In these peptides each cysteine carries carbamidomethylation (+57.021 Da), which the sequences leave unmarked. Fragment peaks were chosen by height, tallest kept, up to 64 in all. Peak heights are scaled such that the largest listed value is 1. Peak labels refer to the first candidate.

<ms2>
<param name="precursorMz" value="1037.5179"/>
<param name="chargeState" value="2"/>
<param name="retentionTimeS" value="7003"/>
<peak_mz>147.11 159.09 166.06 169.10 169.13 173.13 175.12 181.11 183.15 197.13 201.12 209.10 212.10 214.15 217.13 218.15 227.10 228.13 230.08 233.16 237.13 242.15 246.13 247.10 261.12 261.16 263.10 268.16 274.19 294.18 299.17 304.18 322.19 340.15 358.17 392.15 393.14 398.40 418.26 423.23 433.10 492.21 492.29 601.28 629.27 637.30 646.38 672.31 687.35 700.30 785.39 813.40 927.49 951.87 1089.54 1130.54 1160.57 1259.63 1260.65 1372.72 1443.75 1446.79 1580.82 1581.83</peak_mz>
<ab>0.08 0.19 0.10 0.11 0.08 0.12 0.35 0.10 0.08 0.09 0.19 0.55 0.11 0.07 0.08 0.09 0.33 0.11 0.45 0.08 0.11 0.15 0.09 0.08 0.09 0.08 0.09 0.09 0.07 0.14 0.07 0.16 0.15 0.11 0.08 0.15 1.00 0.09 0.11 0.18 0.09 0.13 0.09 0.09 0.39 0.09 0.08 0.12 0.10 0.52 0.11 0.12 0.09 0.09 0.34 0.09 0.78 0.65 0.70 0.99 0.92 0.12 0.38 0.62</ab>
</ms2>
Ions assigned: 147.11 y1 +K; 230.08 b2 +ND; 393.14 b3 +Y; 492.21 b4 +V; 629.27 b5 +H; 700.30 b6 +A; 813.40 b7 +L; 601.28 a5; 672.31 a6; 785.39 a7
What it could be:
* NDYVHALVTYFNIEFTK: 0.90
PTMs: none; Elemental formula: C98H140N22O28; Theoretical neutral mass: 2073.0207 Da; Intensity explained: 21%; Bonds covered: 7 of 16; Protein match: Protein arginine N-methyltransferase 8 (PRMT8, Q9NR22); Position in protein: 301-317; Observed mass: 2073.021 Da

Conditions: The biological material was derived from Homo sapiens. Sample conditions: strain: RT-112; material: cultured cells; genotype: empty vector control; health: urothelial carcinoma; medium: DMEM GlutaMAX with 10% fetal calf serum. Enzymatic digestion was performed using trypsin. Run on Q Exactive, fragmented with HCD.